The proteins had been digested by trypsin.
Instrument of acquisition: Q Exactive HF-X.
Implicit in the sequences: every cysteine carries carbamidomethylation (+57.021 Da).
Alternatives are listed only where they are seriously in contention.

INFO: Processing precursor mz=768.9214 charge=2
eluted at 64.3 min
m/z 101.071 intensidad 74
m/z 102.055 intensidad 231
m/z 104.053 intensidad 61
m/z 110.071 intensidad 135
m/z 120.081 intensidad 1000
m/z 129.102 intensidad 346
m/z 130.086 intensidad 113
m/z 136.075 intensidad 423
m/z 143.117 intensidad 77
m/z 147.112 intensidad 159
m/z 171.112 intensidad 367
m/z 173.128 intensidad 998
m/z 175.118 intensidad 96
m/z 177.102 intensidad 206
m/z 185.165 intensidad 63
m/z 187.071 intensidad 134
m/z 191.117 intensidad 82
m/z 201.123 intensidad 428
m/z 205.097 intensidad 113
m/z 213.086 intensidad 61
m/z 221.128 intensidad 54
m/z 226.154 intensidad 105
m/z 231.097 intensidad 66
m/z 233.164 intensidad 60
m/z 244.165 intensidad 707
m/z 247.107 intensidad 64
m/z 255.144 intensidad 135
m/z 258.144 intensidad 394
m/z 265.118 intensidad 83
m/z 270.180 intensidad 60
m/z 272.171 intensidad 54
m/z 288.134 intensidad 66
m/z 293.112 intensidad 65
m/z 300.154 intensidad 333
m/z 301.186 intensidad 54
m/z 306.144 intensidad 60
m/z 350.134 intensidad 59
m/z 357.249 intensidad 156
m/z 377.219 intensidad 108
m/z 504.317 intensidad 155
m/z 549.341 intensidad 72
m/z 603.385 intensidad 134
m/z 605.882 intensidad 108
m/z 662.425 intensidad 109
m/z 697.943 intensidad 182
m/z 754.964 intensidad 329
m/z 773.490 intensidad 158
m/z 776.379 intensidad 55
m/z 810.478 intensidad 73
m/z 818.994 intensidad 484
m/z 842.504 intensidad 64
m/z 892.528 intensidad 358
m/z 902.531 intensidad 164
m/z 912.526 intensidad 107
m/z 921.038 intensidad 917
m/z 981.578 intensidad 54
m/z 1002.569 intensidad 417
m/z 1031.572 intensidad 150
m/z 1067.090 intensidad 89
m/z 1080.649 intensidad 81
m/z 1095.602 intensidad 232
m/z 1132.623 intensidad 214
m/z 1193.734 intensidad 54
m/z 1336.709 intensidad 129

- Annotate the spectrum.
  y1 +K = 147.11, y2 +P = 244.17, y3 +L = 357.25, y4 +F = 504.32, y5 +V = 603.39, y7 +GI = 773.49, y8 +E = 902.53, y9 +E = 1031.57, y10 +T = 1132.62, y12 +GF = 1336.71, b2 +SL = 201.12, b3 +G = 258.14, y1-H2O = 129.10, y1-NH3 = 130.09, y2-H2O = 226.15, a2 = 173.13, internal-GIV = 270.18, internal-GFT-H2O = 288.13, internal-EGI = 300.15, internal-GFT = 306.14, E immonium = 102.06, F immonium = 120.08

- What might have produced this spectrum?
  {"SLGFTEEGIVFLPK": "99%"}

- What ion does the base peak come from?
  Peak m/z 120.081 -> F immonium: the immonium ion of phenylalanine.

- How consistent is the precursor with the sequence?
  By calculation the m/z is 768.9190, which means an error of +3.1 ppm.

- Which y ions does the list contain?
  y1, y2, y3, y4, y5, y7, y8, y9, y10 and y12.